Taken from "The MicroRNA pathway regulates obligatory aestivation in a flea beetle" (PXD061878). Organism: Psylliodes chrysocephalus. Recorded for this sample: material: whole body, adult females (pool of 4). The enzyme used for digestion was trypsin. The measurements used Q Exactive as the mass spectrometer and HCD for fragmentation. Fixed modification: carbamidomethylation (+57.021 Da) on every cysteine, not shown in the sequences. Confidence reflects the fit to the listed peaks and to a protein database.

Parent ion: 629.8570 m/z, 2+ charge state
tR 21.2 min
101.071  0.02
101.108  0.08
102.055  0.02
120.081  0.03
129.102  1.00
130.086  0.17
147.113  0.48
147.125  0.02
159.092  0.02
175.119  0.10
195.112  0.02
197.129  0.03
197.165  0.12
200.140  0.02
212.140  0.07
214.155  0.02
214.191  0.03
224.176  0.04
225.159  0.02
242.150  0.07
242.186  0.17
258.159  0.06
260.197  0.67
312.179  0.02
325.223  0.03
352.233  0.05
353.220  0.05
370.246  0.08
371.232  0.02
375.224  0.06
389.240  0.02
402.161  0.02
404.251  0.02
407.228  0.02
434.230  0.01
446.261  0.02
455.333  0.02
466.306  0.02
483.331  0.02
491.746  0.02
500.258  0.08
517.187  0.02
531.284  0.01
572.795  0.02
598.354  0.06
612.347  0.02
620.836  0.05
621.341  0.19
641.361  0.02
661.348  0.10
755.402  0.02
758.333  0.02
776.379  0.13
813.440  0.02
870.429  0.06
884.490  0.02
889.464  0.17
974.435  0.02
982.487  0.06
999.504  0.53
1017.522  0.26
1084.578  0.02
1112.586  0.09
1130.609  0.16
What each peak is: y1-H2O at 129.102 | y2 at 260.197 | b9 at 999.504 | y1 at 147.113 | y9 at 1017.522 | parent-NH3++ at 621.341 | y8 at 889.464 | b2 at 242.186 | y1-NH3 at 130.086 | y10 at 1130.609 | y7 at 776.379 | y6 at 661.348 | b10 at 1112.586 | b3 at 370.246 | a1 at 101.108 | b9++ at 500.258 | int(IQ) at 242.150 | b9-NH3 at 982.487 | b5 at 598.354 | y3 at 375.224 | b3-H2O at 352.233 | b3-NH3 at 353.220 | b2-H2O at 224.176 | a2 at 214.191 | imm Q at 101.071 | y4 at 446.261 | b2-NH3 at 225.159 | b4 at 483.331 | b9-NH3++ at 491.746 | int(DNTA) at 402.161 | b7++ at 407.228 | b7 at 813.440 | int(IQ-CO) at 214.155 | a4 at 455.333 | b4-NH3 at 466.306 | b8 at 884.490 | b8-NH3++ at 434.230
Ranked matches: {"KIQIDNTADIK": 0.99}
PTMs: none | Error: +5.2 ppm | Bond coverage: 9 of 10 | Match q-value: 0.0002 | Protein match: Uncharacterized protein (PSYICH_LOCUS1702, A0A9P0CBI3) | Protein positions: 67-77 | Observed mass: 1257.699 Da | Order taken from the database: N6-T7